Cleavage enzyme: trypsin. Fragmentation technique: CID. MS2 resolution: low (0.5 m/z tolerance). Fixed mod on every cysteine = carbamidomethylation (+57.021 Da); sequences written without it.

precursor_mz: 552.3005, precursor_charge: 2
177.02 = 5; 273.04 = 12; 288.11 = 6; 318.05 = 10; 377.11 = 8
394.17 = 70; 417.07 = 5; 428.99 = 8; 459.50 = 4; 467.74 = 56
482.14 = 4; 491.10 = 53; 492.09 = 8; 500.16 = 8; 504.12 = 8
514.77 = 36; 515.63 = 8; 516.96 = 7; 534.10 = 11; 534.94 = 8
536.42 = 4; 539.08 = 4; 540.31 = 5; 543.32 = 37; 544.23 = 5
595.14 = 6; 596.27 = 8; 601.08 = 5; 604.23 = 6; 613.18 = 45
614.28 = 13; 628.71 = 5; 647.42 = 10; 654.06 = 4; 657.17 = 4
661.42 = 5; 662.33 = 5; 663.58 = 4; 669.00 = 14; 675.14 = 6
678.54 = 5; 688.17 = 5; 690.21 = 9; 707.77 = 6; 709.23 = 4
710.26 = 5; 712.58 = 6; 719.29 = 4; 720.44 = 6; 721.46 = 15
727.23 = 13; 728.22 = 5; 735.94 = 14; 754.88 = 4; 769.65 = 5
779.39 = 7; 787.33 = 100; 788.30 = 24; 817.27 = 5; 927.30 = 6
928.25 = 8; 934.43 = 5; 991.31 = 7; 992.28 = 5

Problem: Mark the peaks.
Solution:
177.02 y2
273.04 y3-NH3
377.11 y4
428.99 b4
482.14 b5-H2O
491.10 y5
492.09 y5 iso1
500.16 b5
543.32 p-H2O 2+
595.14 b6-H2O
604.23 y6
613.18 b6
614.28 b6 iso1
657.17 y7-H2O
675.14 y7
709.23 b7-H2O
710.26 b7-NH3
727.23 b7
728.22 b7 iso1
927.30 b9

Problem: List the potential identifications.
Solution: LSVEALNSLTG [0.98]